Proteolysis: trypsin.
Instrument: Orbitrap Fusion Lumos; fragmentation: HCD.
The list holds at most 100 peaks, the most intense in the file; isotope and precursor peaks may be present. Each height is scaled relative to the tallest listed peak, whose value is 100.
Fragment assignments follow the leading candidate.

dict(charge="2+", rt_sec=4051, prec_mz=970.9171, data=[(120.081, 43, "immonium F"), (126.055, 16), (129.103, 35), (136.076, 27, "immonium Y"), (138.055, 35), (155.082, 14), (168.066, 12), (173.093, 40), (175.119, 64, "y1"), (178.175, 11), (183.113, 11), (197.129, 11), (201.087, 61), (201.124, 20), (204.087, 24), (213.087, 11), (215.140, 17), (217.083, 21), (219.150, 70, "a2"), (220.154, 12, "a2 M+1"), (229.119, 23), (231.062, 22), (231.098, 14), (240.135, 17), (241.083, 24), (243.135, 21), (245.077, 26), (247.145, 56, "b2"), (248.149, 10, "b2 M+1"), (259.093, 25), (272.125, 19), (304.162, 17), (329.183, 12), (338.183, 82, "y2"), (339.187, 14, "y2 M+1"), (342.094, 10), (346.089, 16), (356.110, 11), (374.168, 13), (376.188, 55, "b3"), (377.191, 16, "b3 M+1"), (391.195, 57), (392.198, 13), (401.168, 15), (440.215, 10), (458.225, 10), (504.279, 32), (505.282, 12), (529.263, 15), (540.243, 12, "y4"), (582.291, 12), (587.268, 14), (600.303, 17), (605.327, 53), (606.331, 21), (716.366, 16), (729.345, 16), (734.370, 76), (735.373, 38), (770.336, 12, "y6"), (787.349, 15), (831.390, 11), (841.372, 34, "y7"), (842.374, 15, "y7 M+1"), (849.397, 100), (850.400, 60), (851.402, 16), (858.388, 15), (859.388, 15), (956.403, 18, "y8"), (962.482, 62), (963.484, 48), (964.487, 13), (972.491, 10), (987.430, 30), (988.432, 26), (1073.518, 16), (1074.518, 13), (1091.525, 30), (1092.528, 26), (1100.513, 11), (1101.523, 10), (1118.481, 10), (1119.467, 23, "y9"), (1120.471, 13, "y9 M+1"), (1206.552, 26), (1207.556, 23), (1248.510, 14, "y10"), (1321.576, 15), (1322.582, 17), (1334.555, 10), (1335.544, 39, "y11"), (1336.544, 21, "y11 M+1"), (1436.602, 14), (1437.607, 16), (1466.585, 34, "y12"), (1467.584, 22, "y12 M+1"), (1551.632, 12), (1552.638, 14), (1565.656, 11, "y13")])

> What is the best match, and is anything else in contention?
FVEVMSEYN[+0.9840]ATQ[+0.9840]SDYR
Assignment confidence: 99%

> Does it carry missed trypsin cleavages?
Count: 0.

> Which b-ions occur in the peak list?
b2 and b3.

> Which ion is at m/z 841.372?
The identity of the m/z 841.372 peak is y7: the last 7 residues (ATQSDYR), charge 1+.